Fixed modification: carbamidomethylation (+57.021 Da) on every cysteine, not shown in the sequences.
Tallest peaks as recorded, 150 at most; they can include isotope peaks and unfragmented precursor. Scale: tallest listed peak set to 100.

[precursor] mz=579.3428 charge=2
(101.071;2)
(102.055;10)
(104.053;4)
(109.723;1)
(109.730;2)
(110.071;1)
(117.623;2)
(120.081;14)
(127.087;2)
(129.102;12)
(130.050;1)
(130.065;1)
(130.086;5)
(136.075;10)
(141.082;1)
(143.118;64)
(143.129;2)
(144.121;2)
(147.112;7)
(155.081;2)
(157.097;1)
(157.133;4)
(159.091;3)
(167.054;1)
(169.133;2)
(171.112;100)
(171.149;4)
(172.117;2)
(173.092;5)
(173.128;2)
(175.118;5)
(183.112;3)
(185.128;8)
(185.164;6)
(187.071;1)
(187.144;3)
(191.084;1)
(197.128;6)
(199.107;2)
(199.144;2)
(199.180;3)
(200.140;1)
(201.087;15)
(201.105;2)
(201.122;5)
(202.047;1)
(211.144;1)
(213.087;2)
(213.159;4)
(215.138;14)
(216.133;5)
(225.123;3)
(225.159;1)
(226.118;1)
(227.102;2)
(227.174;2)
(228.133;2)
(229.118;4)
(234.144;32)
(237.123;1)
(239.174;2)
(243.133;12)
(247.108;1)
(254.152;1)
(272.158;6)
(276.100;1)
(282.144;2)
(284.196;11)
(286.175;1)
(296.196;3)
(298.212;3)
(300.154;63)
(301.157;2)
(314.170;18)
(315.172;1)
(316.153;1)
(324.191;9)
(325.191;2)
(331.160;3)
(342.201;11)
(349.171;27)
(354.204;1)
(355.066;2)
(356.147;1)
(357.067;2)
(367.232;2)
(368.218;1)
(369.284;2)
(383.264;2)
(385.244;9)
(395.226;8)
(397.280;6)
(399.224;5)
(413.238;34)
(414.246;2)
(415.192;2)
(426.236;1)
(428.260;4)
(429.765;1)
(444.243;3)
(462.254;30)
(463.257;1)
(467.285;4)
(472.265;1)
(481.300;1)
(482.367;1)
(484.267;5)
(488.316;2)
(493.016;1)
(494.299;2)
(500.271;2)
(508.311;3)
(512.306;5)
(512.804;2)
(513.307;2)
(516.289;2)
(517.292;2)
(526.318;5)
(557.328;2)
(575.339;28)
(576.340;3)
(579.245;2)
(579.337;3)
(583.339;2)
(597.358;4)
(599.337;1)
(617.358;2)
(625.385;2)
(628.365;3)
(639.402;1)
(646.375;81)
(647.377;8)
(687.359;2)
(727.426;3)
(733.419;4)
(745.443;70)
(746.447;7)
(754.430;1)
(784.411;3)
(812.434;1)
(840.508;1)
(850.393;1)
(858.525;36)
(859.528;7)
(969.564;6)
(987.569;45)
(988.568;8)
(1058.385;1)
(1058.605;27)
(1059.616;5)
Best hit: VAELVALLDSK [0.99]
Modified residues: none
Elemental formula: C52H92N12O17
Theoretical neutral mass: 1156.6703 Da
Precursor error: +0.6 ppm
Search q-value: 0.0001
Neutral mass: 1156.671 Da
Order taken from the database: none
Peak assignments: 147.112 y_1, 234.144 y_2, 349.171 y_3, 462.254 y_4, 575.339 y_5, 646.375 y_6, 745.443 y_7, 858.525 y_8, 429.765 y_8²⁺, 987.569 y_9, 1058.605 y_10, 171.112 b_2, 300.154 b_3, 413.238 b_4, 512.306 b_5, 583.339 b_6, 129.102 y_1-H2O, 130.086 y_1-NH3, 216.133 y_2-H2O, 331.160 y_3-H2O, 444.243 y_4-H2O, 557.328 y_5-H2O, 628.365 y_6-H2O, 727.426 y_7-H2O, 969.564 y_9-H2O, 282.144 b_3-H2O, 395.226 b_4-H2O, 494.299 b_5-H2O, 143.118 a_2, 272.158 a_3, 385.244 a_4, 579.337 precursor²⁺, 157.133 int. AL-CO, 173.092 int. AE-CO, 185.128 int. AL, 185.164 int. LV-CO, 199.180 int. LL-CO, 201.087 int. AE, 201.122 int. LD-CO, 213.159 int. LV, 215.138 int. EL-CO, 225.123 int. EL-H2O, 227.174 int. LL, 229.118 int. LD, 243.133 int. EL, 284.196 int. LVA, 298.212 int. ALL, 314.170 int. AEL, 324.191 int. ELV-H2O, 342.201 int. ELV, 397.280 int. LVAL, 102.055 immonium E, 144.121 a_2 M+1, 172.117 b_2 M+1, 301.157 b_3 M+1, 315.172 int. AEL M+1, 325.191 int. ELV-H2O M+1, 463.257 y_4 M+1, 513.307 b_5 M+1, 576.340 y_5 M+1, 647.377 y_6 M+1, 746.447 y_7 M+1, 859.528 y_8 M+1, 988.568 y_9 M+1, 1059.616 y_10 M+1

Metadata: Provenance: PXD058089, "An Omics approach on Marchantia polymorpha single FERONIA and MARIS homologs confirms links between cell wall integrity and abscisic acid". Organism: Marchantia polymorpha. The sample: run type: fraction series; material: thallus with rhizoids; pooled conditions: Tak-1, Tak-2, Mpfer-1, Mpmri-1; extract: strong cation exchange fractionation; fraction: SCX fraction 7. Protein digestion was performed with trypsin. Mass spectrometer Q Exactive Plus, fragmentation HCD.